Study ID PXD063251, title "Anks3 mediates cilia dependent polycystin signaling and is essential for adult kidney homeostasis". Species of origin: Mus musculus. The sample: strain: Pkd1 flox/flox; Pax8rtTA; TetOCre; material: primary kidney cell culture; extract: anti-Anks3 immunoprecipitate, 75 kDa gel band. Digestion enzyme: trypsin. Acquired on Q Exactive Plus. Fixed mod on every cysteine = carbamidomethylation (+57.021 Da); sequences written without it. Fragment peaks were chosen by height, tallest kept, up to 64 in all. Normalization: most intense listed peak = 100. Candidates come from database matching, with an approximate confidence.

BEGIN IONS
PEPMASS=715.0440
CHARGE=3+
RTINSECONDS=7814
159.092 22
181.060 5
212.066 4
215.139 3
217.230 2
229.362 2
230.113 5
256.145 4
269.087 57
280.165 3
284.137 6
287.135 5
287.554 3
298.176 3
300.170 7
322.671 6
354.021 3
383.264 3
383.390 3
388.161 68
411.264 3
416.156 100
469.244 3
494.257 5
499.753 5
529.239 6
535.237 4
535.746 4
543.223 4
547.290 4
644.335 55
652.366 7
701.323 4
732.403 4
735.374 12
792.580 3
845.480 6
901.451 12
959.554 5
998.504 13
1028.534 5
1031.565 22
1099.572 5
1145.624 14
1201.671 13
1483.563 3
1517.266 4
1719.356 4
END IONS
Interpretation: TPVLPSGPPIADPWAPSSPTR [90%]
Chemical formula: C98H151N25O29; Error: -0.4 ppm; Share of listed intensity explained: 29%; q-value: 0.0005; Source protein: Epsin-3 (Epn3, Q91W69); Position in protein: 370-390; Precursor neutral mass: 2142.110 Da; Order not fixed by the main ion series: T1-V3, P5-G7, P8-I10, A11-D12, W14-A15, P16-R21
Fragment matches: immonium W 159.092 | b3-18 280.165 | b3 298.176 | y6^2 322.671 | a4 383.264 | b4 411.264 | PPIAD internal 494.257 | y9^2 499.753 | y6 644.335 | b7 652.366 | y8 901.451 | b10 959.554 | y9 998.504 | b12 1145.624
Probably mixed in: TQGIWLSPLYPR (2+), giving b2 230.113 | b3 287.135 | y6 732.403 | y8 1031.565 | y10 1201.671